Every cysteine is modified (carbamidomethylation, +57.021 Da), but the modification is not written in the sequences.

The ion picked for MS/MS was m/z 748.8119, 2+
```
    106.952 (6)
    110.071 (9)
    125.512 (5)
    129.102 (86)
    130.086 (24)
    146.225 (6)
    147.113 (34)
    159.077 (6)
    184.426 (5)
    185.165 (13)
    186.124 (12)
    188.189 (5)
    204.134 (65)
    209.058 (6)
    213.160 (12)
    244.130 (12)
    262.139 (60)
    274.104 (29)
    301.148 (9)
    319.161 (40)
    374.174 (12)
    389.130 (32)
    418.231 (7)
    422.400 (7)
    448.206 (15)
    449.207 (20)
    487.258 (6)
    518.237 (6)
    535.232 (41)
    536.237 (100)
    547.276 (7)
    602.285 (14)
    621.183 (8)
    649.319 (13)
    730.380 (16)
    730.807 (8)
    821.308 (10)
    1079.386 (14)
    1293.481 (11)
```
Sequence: KGTGDCSDEEVDGK
Confidence in the match: 99%
Formula: C57H93N17O28S | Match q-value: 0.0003 | Protein match: Myosin-9 (Myh9, Q8VDD5) | Protein's organism: Mus musculus | Observed mass: 1495.609 Da
Peaks accounted for:
y1-H2O+: 129.10
y1-NH3+: 130.09
y1+: 147.11
b2+: 186.12
y2+: 204.13
int(TGD): 274.10
y3-H2O+: 301.15
y3+: 319.16
y4+: 418.23
y5+: 547.28
b8+: 821.31
b10+: 1079.39
b12+: 1293.48

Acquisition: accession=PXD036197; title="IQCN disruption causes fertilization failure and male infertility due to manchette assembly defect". The biological source of the sample is Mus musculus. Experimental condition: strain: C57BL/6J; material: testis; time: 8 weeks of age; extract: calmodulin immunoprecipitation eluate. Digestion was done with trypsin. What were the spectra measured on? Q Exactive HF. Fragment m/z values are singly charged equivalents where a charge could be assigned, and as recorded otherwise.